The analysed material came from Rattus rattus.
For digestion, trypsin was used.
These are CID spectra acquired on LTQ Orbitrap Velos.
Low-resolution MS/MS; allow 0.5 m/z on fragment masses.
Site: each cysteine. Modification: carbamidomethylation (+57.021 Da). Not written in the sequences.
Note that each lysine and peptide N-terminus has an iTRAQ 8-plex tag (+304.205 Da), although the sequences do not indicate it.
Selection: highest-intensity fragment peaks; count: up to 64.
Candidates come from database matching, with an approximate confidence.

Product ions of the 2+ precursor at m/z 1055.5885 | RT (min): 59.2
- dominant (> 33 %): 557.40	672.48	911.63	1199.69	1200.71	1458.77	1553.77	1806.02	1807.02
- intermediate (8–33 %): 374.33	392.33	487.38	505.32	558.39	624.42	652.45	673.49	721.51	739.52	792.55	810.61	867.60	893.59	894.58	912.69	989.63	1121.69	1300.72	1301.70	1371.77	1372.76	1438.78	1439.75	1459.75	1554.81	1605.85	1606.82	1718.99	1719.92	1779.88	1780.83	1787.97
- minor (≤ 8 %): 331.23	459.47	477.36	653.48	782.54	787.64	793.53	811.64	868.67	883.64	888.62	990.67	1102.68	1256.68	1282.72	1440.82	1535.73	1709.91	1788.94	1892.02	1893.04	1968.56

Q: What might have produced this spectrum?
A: SLFSATPLTTDDGVLLR
How sure: confident

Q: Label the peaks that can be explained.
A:
557.40 → y5
672.48 → y6
787.64 → y7
888.62 → y8
989.63 → y9
1102.68 → y10
1199.69 → y11
1300.72 → y12
1371.77 → y13
1458.77 → y14
1605.85 → y15
1718.99 → y16
392.33 → b1
505.32 → b2
652.45 → b3
739.52 → b4
810.61 → b5
911.63 → b6
1121.69 → b8
1438.78 → b11
1553.77 → b12
1709.91 → b14
1282.72 → y12-H2O
487.38 → b2-H2O
721.51 → b4-H2O
792.55 → b5-H2O
893.59 → b6-H2O
1535.73 → b12-H2O
477.36 → a2
624.42 → a3
782.54 → a5
883.64 → a6
558.39 → y5 M+1
653.48 → b3 M+1
673.49 → y6 M+1
793.53 → b5-H2O M+1
811.64 → b5 M+1
894.58 → b6-H2O M+1
912.69 → b6 M+1
1200.71 → y11 M+1
1301.70 → y12 M+1
1372.76 → y13 M+1
1439.75 → b11 M+1
1459.75 → y14 M+1
1554.81 → b12 M+1
1606.82 → y15 M+1
1719.92 → y16 M+1

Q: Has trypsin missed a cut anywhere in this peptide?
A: No site was missed.